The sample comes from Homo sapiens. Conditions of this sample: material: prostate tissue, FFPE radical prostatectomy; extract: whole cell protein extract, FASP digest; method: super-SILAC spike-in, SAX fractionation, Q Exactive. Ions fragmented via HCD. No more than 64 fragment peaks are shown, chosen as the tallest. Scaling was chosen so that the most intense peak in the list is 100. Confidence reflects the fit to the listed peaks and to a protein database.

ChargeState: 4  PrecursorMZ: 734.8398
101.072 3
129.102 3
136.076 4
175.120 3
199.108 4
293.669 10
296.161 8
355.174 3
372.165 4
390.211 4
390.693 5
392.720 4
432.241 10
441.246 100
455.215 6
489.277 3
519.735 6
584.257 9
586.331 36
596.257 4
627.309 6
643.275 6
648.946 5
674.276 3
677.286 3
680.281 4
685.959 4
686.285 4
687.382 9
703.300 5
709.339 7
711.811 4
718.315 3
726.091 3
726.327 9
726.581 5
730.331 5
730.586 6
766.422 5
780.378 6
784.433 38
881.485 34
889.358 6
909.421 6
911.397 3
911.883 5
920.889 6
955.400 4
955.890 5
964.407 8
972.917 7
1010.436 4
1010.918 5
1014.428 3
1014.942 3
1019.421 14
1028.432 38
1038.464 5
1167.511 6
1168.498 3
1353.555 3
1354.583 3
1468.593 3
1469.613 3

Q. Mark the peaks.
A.
175.120	y1 +R
390.211	y3 +SQ
489.277	y4 +V
586.331	y5 +P
293.669	y5 2+
687.382	y6 +T
784.433	y7 +P
392.720	y7 2+
881.485	y8 +P
441.246	y8 2+
372.165	b3 +YAH
596.257	b5 +SH
709.339	b6 +L
355.174	b6 2+
780.378	b7 +A
390.693	b7 2+
909.421	b8 +E
455.215	b8 2+
1038.464	b9 +E
519.735	b9 2+
1167.511	b10 +E
584.257	b10 2+
1353.555	b12 +GE
677.286	b12 2+
1468.593	b13 +D
920.889	b16 2+ +KED
964.407	b17 2+ +S
643.275	b17 3+
1028.432	b18 2+ +Q
685.959	b18 3+
718.315	b19 3+ +P
766.422	y7-H2O
432.241	y8-H2O 2+
911.883	b16-H2O 2+
955.400	b17-H2O 2+
955.890	b17-NH3 2+
1019.421	b18-H2O 2+
730.331	precursor-H2O 4+
730.586	precursor-NH3 4+
199.108	internal PT
296.161	internal PPT
101.072	imm Q
136.076	imm Y

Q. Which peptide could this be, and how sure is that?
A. YAHSHLAEEEGEDKEDSQPPTPVSQR (confidence 99%)

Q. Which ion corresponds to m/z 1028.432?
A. m/z 1028.432 is assigned as b18 2+, that is, the first 18 residues (YAHSHLAEEEGEDKEDSQ), charge 2+.

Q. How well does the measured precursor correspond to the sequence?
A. The m/z should be 734.8378 in theory, so the error is +2.7 ppm.

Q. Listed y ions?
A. y1, y3, y4, y5, y6, y7 and y8.

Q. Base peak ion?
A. m/z 441.246 = y8 2+; the last 8 residues (PPTPVSQR), charge 2+.